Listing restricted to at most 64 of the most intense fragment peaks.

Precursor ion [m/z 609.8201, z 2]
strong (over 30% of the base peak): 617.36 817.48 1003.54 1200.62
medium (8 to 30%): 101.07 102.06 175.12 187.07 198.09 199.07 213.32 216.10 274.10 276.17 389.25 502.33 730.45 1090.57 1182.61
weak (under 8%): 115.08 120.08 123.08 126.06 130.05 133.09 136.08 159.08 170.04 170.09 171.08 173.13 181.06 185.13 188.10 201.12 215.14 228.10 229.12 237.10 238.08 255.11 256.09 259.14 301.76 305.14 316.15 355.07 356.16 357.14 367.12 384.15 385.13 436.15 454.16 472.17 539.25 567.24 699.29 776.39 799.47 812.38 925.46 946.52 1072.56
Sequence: QSGESIDIITR [firm, 99%]
Mods: none; Intensity explained: 66%; Cleavages seen: 10 of 10; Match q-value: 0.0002; From protein: DNA damage-binding protein 1 (DDB1, Q16531); Observed mass: 1217.626 Da; Residues the ladder does not order: none
Peak assignments: 175.12 is y1; 276.17 is y2; 389.25 is y3; 502.33 is y4; 617.36 is y5; 730.45 is y6; 817.48 is y7; 946.52 is y8; 1003.54 is y9; 1090.57 is y10; 216.10 is b2; 259.14 is y2-NH3; 799.47 is y7-H2O; 1072.56 is y10-H2O; 198.09 is b2-H2O; 199.07 is b2-NH3; 255.11 is b3-H2O; 256.09 is b3-NH3; 384.15 is b4-H2O; 385.13 is b4-NH3; 472.17 is b5-NH3; 699.29 is b7-H2O; 812.38 is b8-H2O; 925.46 is b9-H2O; 101.07 is a1; 188.10 is a2; 159.08 is internal GE-CO; 173.13 is internal SI-CO; 187.07 is internal GE; 201.12 is internal SI; 215.14 is internal IT; 229.12 is internal ID; 274.10 is internal SGE; 316.15 is internal SID; 102.06 is immonium E

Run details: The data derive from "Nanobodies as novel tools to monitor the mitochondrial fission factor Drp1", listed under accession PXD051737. Sample from Homo sapiens. The sample: strain: U2OS; material: cell lysate pull-down (bound fraction); extract: nanotrap immunoprecipitation. enzyme=trypsin. The measurements were made on Q Exactive HF. Processing: isotope clusters collapsed and converted to charge 1; other peaks left as measured.